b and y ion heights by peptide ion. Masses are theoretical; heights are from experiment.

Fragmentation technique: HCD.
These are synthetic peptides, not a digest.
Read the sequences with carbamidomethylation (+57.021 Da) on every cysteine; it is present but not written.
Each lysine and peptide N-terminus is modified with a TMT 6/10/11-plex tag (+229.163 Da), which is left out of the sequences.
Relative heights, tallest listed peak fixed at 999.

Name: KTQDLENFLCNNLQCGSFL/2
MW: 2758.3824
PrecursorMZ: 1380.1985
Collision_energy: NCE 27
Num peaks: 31
279.170 50 y2
583.254 440 y5
587.428 220 b1
688.476 100 b2
711.313 539 y6
774.445 70 b9++
816.534 140 b3
824.397 160 y7
854.461 110 b10++
911.482 150 b11++
931.561 619 b4
938.440 70 y8
968.504 470 b12++
1025.046 689 b13++
1044.645 190 b5
1052.483 80 y9
1089.075 999 b14++
1169.090 599 b15++
1173.688 370 b6
1197.601 400 b16++
1212.514 170 y10
1241.117 869 b17++
1287.731 220 b7
1314.651 599 b18++
1325.598 100 y11
1434.799 250 b8
1472.666 30 y12
1547.883 310 b9
1707.914 60 b10
1821.957 40 b11
1936.000 30 b12

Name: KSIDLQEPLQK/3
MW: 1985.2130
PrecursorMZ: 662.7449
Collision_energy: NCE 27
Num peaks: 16
357.739 269 y4++
376.276 77 y1
394.276 38 b3++
422.260 38 y5++
451.789 423 b4++
504.334 115 y2
508.331 77 b5++
572.361 269 b6++
617.418 38 y3
636.882 999 b7++
685.408 77 b8++
714.471 500 y4
741.950 77 b9++
843.514 77 y5
1084.656 77 y7
1272.756 77 b7

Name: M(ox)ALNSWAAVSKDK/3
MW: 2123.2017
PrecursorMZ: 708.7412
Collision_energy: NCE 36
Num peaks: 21
376.276 999 y1
377.206 182 b1
448.243 91 b2
468.300 272 y4++
491.303 272 y2
517.834 272 y5++
553.353 272 y6++
561.327 91 b3
588.871 272 y7++
675.370 91 b4
681.911 182 y8++
725.427 182 y9++
762.402 182 b5
782.448 272 y10++
838.990 272 y11++
848.561 91 y3
874.509 454 y12++
935.593 545 y4
1034.661 272 y5
1105.698 272 y6
1176.735 272 y7

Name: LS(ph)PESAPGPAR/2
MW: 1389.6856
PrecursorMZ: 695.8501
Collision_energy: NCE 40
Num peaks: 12
175.119 699 y1
246.156 40 y2
343.209 80 y3
343.254 569 b1
400.230 50 y4
497.283 519 y5
510.253 90 b2
568.320 190 y6
655.352 609 y7
736.348 50 b4
784.395 80 y8
881.448 999 y9

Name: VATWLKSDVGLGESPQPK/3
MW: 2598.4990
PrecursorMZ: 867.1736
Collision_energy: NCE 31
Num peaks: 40
329.239 180 b1
349.724 50 y4++
376.276 170 y1
393.240 20 y5++
400.276 120 b2
473.328 739 y2
501.323 80 b3
571.324 20 y9++
579.376 120 b6++
601.387 40 y3
622.892 60 b7++
680.405 999 b8++
687.403 50 b4
698.440 420 y4
729.940 260 b9++
758.450 250 b10++
785.472 270 y5
800.487 80 b5
814.992 300 b11++
843.503 160 b12++
900.517 100 y13++
908.024 440 b13++
914.514 70 y6
951.540 529 b14++
957.059 70 y14++
971.536 240 y7
1000.067 20 b15++
1050.099 140 y15++
1064.096 340 b16++
1084.620 40 y8
1100.623 110 y16++
1136.141 260 y17++
1141.641 170 y9
1240.710 260 y10
1355.737 30 y11
1359.804 50 b8
1442.769 50 y12
1458.872 30 b9
1815.042 20 b13
1902.074 20 b14

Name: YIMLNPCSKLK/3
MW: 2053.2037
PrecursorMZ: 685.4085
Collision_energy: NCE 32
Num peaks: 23
376.276 390 y1
393.234 390 b1
423.812 40 y3++
467.328 110 y4++
489.360 160 y2
506.318 320 b2
547.344 50 y5++
595.870 999 y6++
637.358 360 b3
652.892 280 y7++
709.434 230 y8++
750.442 330 b4
774.954 400 y9++
783.433 190 b9++
831.496 420 y10++
839.975 150 b10++
846.618 60 y3
864.485 500 b5
933.650 120 y4
1093.680 40 y5
1190.733 250 y6
1304.776 70 y7
1417.860 30 y8

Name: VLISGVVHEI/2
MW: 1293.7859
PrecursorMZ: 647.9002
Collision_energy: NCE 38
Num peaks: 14
132.102 10 y1
261.145 20 y2
329.239 230 b1
398.203 480 y3
442.323 280 b2
497.272 50 y4
517.832 240 b8++
555.407 250 b3
582.353 160 b9++
642.439 120 b4
699.460 679 b5
798.529 999 b6
897.597 759 b7
966.562 10 y9